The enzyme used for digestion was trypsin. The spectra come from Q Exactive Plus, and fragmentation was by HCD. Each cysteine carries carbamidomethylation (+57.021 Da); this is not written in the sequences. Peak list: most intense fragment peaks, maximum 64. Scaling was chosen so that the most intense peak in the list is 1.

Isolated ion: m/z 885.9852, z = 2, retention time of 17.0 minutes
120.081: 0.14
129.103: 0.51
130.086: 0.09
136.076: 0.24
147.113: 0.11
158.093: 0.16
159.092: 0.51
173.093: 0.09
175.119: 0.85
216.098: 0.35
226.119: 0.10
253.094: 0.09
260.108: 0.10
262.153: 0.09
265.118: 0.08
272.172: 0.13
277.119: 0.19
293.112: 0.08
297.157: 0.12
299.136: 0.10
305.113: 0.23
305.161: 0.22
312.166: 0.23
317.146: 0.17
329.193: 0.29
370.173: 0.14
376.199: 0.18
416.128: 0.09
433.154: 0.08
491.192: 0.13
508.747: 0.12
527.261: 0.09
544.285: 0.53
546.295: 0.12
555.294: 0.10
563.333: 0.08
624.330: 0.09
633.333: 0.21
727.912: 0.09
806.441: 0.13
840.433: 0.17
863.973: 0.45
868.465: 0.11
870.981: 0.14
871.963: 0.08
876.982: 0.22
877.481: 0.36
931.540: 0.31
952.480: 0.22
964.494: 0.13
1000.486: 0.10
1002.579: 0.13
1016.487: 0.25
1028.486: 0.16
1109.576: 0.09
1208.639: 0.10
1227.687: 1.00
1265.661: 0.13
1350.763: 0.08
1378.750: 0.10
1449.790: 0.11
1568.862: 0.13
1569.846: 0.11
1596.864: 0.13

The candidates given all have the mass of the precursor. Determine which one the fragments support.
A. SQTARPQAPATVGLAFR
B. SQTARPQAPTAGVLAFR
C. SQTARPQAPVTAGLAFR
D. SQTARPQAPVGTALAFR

SQTARPQAPATVGLAFR (A).

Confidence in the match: very strong
Assigned peaks: 120.081 imm. F, 158.093 y1-NH3, 173.093 TA internal, 175.119 y1, 216.098 b2, 226.119 PQ internal, 297.157 PQA internal, 299.136 b3-H2O, 305.161 y2-NH3, 317.146 b3, 329.193 TAR internal, 370.173 b4-H2O, 376.199 y3-NH3, 527.261 b5-NH3, 544.285 b5, 555.294 b11²⁺, 563.333 y5, 624.330 b13-H2O²⁺, 633.333 b13²⁺, 727.912 y14²⁺, 840.433 b8, 876.982 prec-H2O²⁺, 877.481 prec-NH3²⁺, 931.540 y9, 1002.579 y10, 1109.576 b11, 1208.639 b12, 1227.687 y12, 1265.661 b13, 1378.750 b14, 1449.790 b15, 1568.862 a16, 1596.864 b16